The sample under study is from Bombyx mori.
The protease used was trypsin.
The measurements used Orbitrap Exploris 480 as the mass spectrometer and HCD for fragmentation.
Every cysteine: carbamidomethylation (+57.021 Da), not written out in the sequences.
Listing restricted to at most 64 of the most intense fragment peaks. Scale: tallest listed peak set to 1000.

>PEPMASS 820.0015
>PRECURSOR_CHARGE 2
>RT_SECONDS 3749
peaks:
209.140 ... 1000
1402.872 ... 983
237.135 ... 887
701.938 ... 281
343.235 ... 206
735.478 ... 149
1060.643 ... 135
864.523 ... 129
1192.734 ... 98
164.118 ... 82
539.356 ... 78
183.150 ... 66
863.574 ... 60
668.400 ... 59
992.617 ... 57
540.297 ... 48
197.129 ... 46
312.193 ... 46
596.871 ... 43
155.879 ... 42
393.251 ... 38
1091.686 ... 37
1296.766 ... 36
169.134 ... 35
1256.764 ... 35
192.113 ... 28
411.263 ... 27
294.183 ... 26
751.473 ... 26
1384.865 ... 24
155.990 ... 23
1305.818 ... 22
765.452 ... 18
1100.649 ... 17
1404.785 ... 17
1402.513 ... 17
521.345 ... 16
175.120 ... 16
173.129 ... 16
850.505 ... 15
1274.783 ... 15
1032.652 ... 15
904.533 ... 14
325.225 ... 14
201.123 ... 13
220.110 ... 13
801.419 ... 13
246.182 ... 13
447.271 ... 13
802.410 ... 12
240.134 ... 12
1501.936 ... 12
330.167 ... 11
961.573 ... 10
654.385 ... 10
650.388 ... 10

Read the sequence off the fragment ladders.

Precursor m/z 820.0015 at 2+ works out to 1637.988 Da neutral mass.

The y ladder begins at 19.018 (water plus a proton) and is read from the C-terminus:
y2 246.182: +227.164 = maybe K + V; order not shown
y3 343.235: +97.053 = P
y5 539.356: +196.121 = maybe P + V; order not shown
y7 735.478: +196.122 = maybe P + V; order not shown
y8 863.574: +128.096 = K
y9 992.617: +129.043 = E
y10 1091.686: +99.069 = V
y11 1192.734: +101.048 = T
y12 1305.818: +113.084 = L/I
y13 1402.872: +97.054 = P
y14 1501.936: +99.064 = V
Step from the final y ion to the whole peptide (MH+): 137.06 = H

Stepping through the b ions from the N-terminus, beginning from a proton (1.007):
b2 237.135: +236.128 = maybe H + V; order not shown
b4 447.271: +210.136 = maybe L/I + P; order not shown
b 904.533: +457.262 = a gap, not read here
b 1100.649: +196.116 = maybe P + V; order not shown
b 1296.766: +196.117 = maybe P + V; order not shown
Gap from the last b ion to MH+ - H2O: 324.22 = a gap, not read here

Putting the steps together: HVPLTVEK{196.116}{196.117}P{227.164}. This is not a full sequence. I and L are not distinguished.

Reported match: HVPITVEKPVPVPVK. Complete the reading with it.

Gap 196.116 -> PV (196.121)
Gap 196.117 -> PV (196.121)
Gap 227.164 -> VK (227.163)
The peptide's calculated mass is 1637.987 Da.

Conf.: near certain
Annotation: VP-CO internal 169.134, TV-CO internal 173.129, VP internal 197.129, TV internal 201.123, a2 209.140, b2 237.135, y2 246.182, PVP internal 294.183, PIT internal 312.193, y3-H2O 325.225, TVE internal 330.167, y3 343.235, PVPV internal 393.251, VPIT internal 411.263, b4 447.271, y5 539.356, y11(2+) 596.871, PITVEK internal 668.400, y13(2+) 701.938, y7 735.478, y14(2+) 751.473, y8 863.574, b8 904.533, y9 992.617, y10 1091.686, b10 1100.649, y11 1192.734, b12 1296.766, y12 1305.818, y13-H2O 1384.865, y13 1402.872, y14 1501.936